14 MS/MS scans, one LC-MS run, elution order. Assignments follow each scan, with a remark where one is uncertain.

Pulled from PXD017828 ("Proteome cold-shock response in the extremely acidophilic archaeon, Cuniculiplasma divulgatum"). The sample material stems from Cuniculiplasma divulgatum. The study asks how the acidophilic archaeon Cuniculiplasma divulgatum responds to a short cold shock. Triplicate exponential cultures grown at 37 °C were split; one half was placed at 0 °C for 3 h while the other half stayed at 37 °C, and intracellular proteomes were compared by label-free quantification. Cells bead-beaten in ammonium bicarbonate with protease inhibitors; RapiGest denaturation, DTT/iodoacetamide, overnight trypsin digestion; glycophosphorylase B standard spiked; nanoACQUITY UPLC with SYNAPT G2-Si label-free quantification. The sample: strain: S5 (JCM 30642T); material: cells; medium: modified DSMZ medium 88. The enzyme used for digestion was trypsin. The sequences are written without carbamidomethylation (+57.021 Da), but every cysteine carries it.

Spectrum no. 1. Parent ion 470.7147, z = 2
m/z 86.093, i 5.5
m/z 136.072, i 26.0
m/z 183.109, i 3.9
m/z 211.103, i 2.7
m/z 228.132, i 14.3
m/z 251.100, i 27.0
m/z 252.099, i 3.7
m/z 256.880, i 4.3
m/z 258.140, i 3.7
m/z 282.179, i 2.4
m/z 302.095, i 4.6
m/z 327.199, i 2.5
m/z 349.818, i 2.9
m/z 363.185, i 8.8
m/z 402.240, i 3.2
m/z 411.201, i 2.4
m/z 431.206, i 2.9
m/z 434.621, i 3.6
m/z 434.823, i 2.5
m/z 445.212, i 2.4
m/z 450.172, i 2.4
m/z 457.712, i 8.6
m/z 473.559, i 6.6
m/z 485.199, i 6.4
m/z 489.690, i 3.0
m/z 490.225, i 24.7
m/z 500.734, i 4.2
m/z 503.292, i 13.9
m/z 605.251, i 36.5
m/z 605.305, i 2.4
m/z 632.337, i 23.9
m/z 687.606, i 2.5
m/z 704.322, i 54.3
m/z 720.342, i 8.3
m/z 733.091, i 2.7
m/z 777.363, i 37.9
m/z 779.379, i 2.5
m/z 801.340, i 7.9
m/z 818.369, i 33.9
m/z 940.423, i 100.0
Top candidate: YGDEISEK
Estimated confidence: 90%
Molecular formula: C40H61N9O17 | Error: -3.9 ppm | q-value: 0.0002 | Order not shown by the fragments: E4-I5, S6-K8
Identified fragments: 940.423 [p]; 777.363 [y7]; 363.185 [y3]; 720.342 [y6]; 258.140 [y2-H2O]; 605.305 [y5]

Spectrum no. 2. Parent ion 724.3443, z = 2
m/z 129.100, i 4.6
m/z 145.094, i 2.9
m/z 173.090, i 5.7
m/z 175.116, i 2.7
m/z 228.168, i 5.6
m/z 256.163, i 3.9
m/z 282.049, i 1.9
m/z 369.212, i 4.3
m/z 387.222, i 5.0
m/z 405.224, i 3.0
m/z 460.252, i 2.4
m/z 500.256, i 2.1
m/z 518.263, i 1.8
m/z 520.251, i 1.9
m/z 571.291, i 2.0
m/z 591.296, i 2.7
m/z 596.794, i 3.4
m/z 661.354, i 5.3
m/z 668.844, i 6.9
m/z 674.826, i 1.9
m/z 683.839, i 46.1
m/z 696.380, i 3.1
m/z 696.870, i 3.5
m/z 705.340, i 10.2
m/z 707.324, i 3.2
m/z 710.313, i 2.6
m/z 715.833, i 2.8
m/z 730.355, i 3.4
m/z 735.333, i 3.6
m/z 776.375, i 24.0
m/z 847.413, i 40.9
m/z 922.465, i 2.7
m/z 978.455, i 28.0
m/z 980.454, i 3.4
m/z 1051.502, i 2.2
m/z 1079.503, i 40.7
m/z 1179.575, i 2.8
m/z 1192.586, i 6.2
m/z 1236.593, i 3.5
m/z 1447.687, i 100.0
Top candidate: NPGQEIVDSEFGR
Estimated confidence: 90%
Molecular formula: C61H94N18O23 | Error: +0.1 ppm | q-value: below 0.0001 | Order not shown by the fragments: N1-P2, I6-V7, D8-G12
Identified fragments: 1447.687 [p]; 1236.593 [y11]; 715.833 [p-NH3(2+)]; 1179.575 [y10]; 175.116 [y1]; 922.465 [y8]; 710.313 [y6]; 1051.502 [y9]

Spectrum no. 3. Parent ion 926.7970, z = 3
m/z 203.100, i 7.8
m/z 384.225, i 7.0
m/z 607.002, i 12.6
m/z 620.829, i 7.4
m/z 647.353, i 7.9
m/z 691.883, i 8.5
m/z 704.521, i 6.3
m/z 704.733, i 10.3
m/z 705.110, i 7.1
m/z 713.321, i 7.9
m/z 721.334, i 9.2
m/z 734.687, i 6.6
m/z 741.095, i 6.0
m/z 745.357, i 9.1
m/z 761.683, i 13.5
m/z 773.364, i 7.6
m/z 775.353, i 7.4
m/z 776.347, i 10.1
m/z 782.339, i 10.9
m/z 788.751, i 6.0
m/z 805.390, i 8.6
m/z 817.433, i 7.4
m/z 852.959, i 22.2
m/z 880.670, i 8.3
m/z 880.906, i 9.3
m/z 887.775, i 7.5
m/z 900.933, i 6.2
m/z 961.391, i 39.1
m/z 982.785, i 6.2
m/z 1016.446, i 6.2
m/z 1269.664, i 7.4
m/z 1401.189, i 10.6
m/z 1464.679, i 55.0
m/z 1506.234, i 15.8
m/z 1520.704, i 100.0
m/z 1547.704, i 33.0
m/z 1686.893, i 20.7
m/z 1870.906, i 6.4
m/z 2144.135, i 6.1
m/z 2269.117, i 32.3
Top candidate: KPLPAMILHGNSSSVTAIGNDYSYDK
Estimated confidence: 60%
Identified fragments: 961.391 [y8]; 852.959 [b17(2+)]; 1686.893 [b17-H2O]; 817.433 [b16(2+)]

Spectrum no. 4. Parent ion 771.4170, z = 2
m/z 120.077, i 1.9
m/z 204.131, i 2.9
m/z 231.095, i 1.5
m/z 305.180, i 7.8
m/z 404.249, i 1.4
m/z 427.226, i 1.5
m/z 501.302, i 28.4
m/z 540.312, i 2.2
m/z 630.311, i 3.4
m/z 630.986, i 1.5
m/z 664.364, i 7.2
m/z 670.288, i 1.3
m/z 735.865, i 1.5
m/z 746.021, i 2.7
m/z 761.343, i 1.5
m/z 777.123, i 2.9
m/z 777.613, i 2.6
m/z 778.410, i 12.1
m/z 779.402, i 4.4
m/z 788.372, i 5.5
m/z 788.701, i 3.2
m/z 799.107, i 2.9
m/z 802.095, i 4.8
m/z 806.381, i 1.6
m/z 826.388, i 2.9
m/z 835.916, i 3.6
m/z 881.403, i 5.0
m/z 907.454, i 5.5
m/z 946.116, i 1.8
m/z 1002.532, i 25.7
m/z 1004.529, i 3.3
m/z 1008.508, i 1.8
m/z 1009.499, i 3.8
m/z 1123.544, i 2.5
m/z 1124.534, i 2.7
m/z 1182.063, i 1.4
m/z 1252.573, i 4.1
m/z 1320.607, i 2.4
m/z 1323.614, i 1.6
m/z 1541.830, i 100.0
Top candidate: AIANGLPMGAVVVDSK
Estimated confidence: 60%
Identified fragments: 1541.830 [p]; 1002.532 [y10]; 540.312 [b6]; 427.226 [b5]

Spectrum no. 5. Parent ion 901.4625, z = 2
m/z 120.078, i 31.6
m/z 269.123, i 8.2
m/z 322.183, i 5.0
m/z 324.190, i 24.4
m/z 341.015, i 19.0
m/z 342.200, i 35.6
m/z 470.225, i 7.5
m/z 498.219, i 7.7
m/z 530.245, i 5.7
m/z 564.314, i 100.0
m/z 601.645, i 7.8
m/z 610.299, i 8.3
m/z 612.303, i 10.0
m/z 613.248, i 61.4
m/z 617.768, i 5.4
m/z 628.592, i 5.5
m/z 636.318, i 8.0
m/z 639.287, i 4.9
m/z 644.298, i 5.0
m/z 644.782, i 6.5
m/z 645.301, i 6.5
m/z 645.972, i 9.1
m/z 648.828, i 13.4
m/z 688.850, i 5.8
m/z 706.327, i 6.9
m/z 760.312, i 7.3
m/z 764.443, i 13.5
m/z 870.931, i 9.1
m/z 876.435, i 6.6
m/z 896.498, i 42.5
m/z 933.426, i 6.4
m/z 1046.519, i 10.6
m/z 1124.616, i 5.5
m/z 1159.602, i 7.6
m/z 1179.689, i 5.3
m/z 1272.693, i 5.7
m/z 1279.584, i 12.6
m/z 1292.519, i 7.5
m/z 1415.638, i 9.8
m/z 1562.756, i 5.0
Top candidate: ESEAILIINGGENSLDK
Estimated confidence: 90%
Molecular formula: C76H128N20O30 | Error: -0.0 ppm | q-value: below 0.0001 | Order not shown by the fragments: E1-I5, N9-K17
Identified fragments: 1046.519 [y10]; 1159.602 [y11]; 933.426 [y9]; 1272.693 [y12]; 530.245 [b5]

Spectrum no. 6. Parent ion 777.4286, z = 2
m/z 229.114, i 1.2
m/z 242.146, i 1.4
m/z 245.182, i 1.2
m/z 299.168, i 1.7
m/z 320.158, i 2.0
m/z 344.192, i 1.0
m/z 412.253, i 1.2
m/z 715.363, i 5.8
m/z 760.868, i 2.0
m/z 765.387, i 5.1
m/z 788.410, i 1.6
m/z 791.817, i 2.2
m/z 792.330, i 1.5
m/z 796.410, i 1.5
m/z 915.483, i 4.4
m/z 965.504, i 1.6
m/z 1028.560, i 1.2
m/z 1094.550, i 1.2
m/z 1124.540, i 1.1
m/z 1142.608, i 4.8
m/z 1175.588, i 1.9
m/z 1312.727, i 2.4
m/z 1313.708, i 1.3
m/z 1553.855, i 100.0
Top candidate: LQGINISLPDEVQK
Estimated confidence: 90%
Molecular formula: C68H116N18O23 | Error: -2.2 ppm | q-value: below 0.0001 | Order not shown by the fragments: L1-Q2, S7-L8, P9-K14
Identified fragments: 1553.855 [p]; 715.363 [y6]; 1142.608 [y10]; 915.483 [y8]; 1312.727 [y12]; 299.168 [b3]; 242.146 [b2]; 412.253 [b4]; 1028.560 [y9]

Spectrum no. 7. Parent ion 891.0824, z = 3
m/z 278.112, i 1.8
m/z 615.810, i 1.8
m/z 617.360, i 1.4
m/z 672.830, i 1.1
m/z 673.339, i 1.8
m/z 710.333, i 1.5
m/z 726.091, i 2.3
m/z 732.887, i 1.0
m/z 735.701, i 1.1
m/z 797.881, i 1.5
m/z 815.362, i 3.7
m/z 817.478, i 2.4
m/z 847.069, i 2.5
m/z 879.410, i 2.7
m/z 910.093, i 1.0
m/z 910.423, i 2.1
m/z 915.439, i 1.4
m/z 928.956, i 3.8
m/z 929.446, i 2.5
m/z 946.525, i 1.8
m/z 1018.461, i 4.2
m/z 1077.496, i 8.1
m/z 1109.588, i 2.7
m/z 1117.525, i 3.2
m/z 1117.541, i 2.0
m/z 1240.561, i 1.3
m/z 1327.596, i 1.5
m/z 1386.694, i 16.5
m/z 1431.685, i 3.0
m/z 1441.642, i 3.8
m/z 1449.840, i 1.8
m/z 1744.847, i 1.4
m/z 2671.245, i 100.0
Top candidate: AADRYPNTEVLNSYYVGEDGFYK
Estimated confidence: 90%
Molecular formula: C121H171N29O40 | Error: +0.6 ppm | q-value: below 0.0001 | Order not shown by the fragments: A1-E9, G17-K23
Identified fragments: 2671.245 [p]; 1077.496 [y9]; 1018.461 [b9]; 1441.642 [y12]; 928.956 [b16(2+)]; 815.362 [y7]; 1117.525 [b10]; 1431.685 [b13]; 879.410 [b15(2+)]; 615.810 [b11(2+)]; 1327.596 [y11]; 797.881 [b14(2+)]; 1240.561 [y10]; 672.830 [b12(2+)]

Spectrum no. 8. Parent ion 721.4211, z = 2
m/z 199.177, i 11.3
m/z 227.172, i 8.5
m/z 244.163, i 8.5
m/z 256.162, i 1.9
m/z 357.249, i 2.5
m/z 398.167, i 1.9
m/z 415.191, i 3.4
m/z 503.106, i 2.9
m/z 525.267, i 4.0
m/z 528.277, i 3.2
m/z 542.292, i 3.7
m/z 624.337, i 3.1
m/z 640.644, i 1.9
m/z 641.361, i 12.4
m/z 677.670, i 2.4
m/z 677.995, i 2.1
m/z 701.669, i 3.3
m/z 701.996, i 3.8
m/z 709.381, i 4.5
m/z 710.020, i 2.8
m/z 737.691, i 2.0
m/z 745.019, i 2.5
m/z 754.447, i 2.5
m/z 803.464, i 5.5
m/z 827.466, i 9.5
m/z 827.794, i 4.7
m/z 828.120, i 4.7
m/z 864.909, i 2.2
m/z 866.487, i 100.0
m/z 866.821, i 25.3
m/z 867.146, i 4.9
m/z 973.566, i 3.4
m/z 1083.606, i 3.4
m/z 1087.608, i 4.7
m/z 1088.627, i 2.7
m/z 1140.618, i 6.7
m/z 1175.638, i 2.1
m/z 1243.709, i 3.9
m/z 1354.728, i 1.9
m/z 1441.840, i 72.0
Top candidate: VVGVNGISLSELVR
Estimated confidence: 90%
Molecular formula: C63H112N18O20 | Error: -1.7 ppm | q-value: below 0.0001 | Order not shown by the fragments: G6-I7, S8-R14
Identified fragments: 1441.840 [p]; 803.464 [y7]; 1087.608 [y10]; 709.381 [b8-NH3]; 1243.709 [y12]; 973.566 [y9]; 256.162 [b3]

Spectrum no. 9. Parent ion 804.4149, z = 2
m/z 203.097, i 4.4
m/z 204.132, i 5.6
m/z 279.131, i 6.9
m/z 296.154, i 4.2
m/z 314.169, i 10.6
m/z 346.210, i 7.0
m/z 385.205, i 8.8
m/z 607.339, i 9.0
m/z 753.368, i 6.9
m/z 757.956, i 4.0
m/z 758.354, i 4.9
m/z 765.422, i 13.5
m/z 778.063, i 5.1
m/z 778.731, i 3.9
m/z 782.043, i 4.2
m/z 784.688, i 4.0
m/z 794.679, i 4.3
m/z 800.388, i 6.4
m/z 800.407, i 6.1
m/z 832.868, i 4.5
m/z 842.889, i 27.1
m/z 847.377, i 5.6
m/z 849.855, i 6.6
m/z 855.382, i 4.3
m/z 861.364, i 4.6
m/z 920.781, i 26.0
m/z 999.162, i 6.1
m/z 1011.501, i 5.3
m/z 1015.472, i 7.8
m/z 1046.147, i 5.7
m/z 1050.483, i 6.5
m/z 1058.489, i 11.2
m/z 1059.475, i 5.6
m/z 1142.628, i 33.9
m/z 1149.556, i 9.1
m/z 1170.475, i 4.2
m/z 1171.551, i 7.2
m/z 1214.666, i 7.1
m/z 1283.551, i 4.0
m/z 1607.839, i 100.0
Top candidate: VVFIVDETMGEALGK
Estimated confidence: 90%
Molecular formula: C72H118N16O23S | Error: -7.7 ppm | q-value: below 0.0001 | Order not shown by the fragments: V1-F3, D6-L13, G14-K15
Identified fragments: 1607.839 [p]; 1149.556 [y11]; 346.210 [b3]; 1050.483 [y10]; 204.132 [y2]

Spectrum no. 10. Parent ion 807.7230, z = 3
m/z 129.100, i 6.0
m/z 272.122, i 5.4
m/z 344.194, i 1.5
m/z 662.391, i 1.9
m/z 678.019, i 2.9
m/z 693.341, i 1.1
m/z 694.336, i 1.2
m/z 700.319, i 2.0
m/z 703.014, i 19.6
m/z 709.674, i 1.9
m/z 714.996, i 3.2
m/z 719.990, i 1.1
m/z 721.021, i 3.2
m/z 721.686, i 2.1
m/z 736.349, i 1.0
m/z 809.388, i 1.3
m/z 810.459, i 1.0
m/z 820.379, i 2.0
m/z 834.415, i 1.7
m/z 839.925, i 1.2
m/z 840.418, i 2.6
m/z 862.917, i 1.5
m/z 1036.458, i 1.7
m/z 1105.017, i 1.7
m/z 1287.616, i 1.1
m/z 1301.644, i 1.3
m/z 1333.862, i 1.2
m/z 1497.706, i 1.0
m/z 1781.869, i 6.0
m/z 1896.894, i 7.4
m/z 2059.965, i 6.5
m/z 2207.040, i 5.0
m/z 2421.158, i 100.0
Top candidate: LTFYDGPEVIHISSADPFCPR
Estimated confidence: 90%
Molecular formula: C110H161N27O33S | Error: +0.0 ppm | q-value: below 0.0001 | Order not shown by the fragments: L1-T2, P7-I12, S13-R21
Identified fragments: 2421.158 [p]; 1896.894 [y17]; 2059.965 [y18]; 1781.869 [y16]; 2207.040 [y19]; 1036.458 [y9]; 344.194 [b3-H2O]; 862.917 [y15(2+)]; 736.349 [y19(3+)]

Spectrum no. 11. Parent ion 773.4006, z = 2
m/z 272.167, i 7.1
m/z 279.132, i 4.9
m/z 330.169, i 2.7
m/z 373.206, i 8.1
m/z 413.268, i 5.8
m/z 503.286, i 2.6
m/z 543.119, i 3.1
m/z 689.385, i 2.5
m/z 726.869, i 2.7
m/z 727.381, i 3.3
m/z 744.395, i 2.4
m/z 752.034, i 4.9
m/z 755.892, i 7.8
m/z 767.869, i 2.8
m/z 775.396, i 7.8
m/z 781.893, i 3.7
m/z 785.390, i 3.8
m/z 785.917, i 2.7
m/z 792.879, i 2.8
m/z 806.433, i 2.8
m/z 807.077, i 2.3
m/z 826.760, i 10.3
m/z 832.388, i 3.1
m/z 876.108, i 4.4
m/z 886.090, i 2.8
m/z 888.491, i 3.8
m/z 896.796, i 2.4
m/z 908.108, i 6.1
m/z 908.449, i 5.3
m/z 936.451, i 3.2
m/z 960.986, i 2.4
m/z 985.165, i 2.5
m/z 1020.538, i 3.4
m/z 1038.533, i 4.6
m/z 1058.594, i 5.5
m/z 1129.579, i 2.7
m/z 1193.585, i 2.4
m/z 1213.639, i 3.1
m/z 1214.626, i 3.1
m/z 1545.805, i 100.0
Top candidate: GMGELGILGMTIPEK
Estimated confidence: 90%
Molecular formula: C67H116N16O21S2 | Error: -4.9 ppm | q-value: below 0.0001 | Order not shown by the fragments: G1-L5, G6-I7, G9-I12, P13-K15
Identified fragments: 1545.805 [p]; 373.206 [y3]; 775.396 [y7]; 1058.594 [y10]; 888.491 [y8]

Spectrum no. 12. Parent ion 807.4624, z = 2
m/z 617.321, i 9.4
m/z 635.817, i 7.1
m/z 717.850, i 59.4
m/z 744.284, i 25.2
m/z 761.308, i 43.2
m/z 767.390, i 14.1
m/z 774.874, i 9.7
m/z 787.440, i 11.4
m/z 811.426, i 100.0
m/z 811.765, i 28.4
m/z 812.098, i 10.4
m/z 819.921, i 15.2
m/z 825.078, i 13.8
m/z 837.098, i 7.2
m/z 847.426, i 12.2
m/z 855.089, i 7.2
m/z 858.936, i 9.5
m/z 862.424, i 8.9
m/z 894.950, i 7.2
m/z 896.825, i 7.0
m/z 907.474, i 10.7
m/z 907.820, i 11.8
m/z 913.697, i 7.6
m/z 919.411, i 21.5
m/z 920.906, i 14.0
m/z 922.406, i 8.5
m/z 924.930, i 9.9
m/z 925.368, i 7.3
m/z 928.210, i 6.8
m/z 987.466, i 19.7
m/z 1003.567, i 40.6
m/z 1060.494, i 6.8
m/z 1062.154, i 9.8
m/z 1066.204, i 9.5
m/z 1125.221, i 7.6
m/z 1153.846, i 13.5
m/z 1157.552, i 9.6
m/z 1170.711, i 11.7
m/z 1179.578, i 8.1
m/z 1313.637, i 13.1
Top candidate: AMAGILTLNADAIIVK
Estimated confidence: 60%
Identified fragments: 1170.711 [y11]

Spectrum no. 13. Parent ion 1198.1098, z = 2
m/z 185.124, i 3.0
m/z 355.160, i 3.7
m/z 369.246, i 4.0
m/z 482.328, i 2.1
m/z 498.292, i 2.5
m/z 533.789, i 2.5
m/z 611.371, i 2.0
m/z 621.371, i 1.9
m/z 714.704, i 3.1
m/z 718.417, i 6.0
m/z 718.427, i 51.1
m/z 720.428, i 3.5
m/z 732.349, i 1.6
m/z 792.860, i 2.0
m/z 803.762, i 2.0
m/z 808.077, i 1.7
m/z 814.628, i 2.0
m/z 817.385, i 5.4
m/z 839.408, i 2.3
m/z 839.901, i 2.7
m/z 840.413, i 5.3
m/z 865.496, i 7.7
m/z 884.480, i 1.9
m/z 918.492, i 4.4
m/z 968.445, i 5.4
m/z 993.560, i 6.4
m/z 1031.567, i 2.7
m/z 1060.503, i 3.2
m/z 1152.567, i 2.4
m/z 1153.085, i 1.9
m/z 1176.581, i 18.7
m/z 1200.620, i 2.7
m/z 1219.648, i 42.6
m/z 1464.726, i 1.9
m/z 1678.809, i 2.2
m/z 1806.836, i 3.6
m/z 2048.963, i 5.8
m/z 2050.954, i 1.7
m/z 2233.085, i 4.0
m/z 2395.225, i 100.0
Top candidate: IALALEGSEYEPEQFPGLIYR
Estimated confidence: 90%
Molecular formula: C111H167N25O34 | Error: -2.4 ppm | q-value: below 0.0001 | Order not shown by the fragments: I1-A4, G7-E9, Y10-E11, P12-E13, G17-R21
Identified fragments: 2395.225 [p]; 718.427 [y6]; 1219.648 [y10]; 1176.581 [b11]; 865.496 [y7]; 993.560 [y8]; 369.246 [b4]; 355.160 [internal-PEQ]; 482.328 [b5]; 611.371 [b6]; 621.371 [y5]; 884.480 [b9]

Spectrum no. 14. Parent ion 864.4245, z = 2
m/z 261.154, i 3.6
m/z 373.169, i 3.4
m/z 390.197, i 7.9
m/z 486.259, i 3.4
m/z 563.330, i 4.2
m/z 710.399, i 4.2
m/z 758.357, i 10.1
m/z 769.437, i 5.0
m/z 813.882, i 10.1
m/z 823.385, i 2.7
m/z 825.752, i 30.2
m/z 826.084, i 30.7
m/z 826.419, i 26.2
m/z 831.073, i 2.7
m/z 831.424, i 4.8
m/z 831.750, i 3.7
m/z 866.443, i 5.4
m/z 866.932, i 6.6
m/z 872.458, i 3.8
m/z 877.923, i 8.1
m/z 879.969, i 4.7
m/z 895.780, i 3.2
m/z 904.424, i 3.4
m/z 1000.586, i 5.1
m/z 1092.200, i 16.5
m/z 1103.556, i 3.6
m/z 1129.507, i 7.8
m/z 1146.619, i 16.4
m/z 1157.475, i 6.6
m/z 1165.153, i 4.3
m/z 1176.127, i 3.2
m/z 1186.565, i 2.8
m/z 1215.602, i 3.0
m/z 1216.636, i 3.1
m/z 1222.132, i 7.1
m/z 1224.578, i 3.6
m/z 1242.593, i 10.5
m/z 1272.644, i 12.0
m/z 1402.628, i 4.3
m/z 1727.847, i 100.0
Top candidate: SDIGIICDTMTFLNK
Estimated confidence: 90%
Molecular formula: C74H122N18O25S2 | Error: +4.3 ppm | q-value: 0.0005 | Order not shown by the fragments: S1-G4, C7-L13, N14-K15
Identified fragments: 1727.847 [p]; 1242.593 [y10]; 1129.507 [y9]; 1224.578 [y10-H2O]; 261.154 [y2]; 373.169 [b4]; 486.259 [b5]